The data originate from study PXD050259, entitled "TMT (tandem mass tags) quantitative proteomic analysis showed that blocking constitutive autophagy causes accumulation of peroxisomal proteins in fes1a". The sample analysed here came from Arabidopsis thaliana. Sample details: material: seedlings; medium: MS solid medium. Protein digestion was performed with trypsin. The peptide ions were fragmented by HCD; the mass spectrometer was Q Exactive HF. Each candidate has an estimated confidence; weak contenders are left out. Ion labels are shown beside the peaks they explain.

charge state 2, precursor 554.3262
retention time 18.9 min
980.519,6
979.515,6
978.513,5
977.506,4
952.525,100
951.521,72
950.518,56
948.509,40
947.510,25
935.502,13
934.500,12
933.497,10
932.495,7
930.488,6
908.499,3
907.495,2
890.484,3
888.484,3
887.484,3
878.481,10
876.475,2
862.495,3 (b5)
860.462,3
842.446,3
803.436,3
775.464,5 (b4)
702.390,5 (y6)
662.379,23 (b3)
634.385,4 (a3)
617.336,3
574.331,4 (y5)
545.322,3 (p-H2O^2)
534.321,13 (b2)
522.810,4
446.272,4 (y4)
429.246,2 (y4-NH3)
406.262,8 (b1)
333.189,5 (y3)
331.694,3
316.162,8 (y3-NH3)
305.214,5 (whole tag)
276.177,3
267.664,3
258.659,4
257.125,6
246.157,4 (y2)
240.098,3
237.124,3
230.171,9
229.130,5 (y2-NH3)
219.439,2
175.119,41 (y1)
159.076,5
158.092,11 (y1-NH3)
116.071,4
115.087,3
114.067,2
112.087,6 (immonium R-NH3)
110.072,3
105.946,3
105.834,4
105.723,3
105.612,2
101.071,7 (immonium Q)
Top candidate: [TMTpro]-TQQISAR - near certain, 99%
Modified residues: a TMTpro tag on the N-terminus | Calculated mass: 1106.6369 Da | Precursor error: +0.9 ppm | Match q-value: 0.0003 | Residues the ladder does not order: none